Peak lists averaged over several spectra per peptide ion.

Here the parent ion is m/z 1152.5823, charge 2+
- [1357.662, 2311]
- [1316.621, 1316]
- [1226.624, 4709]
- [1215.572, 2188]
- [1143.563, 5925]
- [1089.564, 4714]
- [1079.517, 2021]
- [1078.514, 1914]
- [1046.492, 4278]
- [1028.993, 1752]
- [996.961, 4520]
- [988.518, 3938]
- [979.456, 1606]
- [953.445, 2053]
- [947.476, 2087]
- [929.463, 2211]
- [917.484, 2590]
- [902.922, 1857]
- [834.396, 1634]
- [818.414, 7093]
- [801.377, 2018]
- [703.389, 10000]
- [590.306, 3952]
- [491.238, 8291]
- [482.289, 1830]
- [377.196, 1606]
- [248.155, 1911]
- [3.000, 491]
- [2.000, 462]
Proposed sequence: LVVSTSC[Carbamidomethyl]SLMHTAVDLVNETK (99%)
Intensity explained: 97%
Cleavages seen: 17 of 20
Order not fixed by the main ion series: L1-V2, S6-S8
Marked peaks:
* 248.155 = y(2)+
* 377.196 = y(3)+
* 482.289 = b(5)-H2O+
* 491.238 = y(4)+
* 590.306 = y(5)+
* 703.389 = y(6)+
* 801.377 = b(15)++
* 818.414 = y(7)+
* 834.396 = b(8)+
* 902.922 = y(16)++
* 917.484 = y(8)+
* 929.463 = b(9)-H2O+
* 947.476 = b(9)+
* 953.445 = y(17)++
* 988.518 = y(9)+
* 996.961 = y(18)++
* 1028.993 = b(19)++
* 1046.492 = y(19)++
* 1078.514 = b(10)+
* 1079.517 = b(20)++
* 1089.564 = y(10)+
* 1143.563 = parent-H2O++
* 1215.572 = b(11)+
* 1226.624 = y(11)+
* 1316.621 = b(12)+
* 1357.662 = y(12)+

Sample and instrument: Organism of origin: Zea mays. Fragmentation | CID.